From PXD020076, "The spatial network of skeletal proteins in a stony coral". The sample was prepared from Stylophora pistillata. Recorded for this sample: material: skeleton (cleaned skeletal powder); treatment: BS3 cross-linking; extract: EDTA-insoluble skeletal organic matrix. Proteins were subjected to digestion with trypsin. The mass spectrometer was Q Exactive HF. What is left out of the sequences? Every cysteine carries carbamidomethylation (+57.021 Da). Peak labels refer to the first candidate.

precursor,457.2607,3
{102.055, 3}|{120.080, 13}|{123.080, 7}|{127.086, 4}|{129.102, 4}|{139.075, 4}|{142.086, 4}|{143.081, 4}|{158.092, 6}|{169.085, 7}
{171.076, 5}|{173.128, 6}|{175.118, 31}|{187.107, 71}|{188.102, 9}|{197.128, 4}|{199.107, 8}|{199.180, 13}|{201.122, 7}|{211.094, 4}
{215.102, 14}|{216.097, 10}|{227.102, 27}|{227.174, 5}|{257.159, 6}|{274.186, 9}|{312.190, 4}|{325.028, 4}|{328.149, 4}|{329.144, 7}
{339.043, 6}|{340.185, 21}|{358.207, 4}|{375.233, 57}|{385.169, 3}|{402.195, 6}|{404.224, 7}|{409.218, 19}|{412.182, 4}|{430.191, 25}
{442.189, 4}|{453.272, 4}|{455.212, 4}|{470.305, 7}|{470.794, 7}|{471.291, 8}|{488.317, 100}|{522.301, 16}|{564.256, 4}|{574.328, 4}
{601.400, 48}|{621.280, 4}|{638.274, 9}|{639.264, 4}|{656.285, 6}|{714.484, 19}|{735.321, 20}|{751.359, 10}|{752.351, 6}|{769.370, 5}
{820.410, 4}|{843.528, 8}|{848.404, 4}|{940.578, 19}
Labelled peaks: 175.12 -> y1 | 274.19 -> y2 | 375.23 -> y3 | 488.32 -> y4 | 601.40 -> y5 | 714.48 -> y6 | 843.53 -> y7 | 940.58 -> y8 | 470.79 -> y8^2 | 215.10 -> b2 | 329.14 -> b3 | 430.19 -> b4 | 656.29 -> b6 | 769.37 -> b7 | 158.09 -> y1-NH3 | 257.16 -> y2-NH3 | 358.21 -> y3-NH3 | 470.31 -> y4-H2O | 471.29 -> y4-NH3 | 412.18 -> b4-H2O | 638.27 -> b6-H2O | 639.26 -> b6-NH3 | 751.36 -> b7-H2O | 187.11 -> a2 | 402.20 -> a4 | 173.13 -> internal-TV-CO | 188.10 -> internal-NT-CO | 199.11 -> internal-TP | 199.18 -> internal-II-CO | 201.12 -> internal-TV | 216.10 -> internal-NT | 227.10 -> internal-PE | 227.17 -> internal-II | 328.15 -> internal-TPE | 340.19 -> internal-PEI | 442.19 -> internal-NTPE | 453.27 -> internal-PEII | 102.06 -> E immonium
Proposed peptide: DVNTPEIILTVR (99%)
Modifications: none; Elemental formula: C60H104N16O20; Calculated monoisotopic mass: 1368.7613 Da; Error: -0.7 ppm; Intensity explained: 78%; Taxon: Stylophora pistillata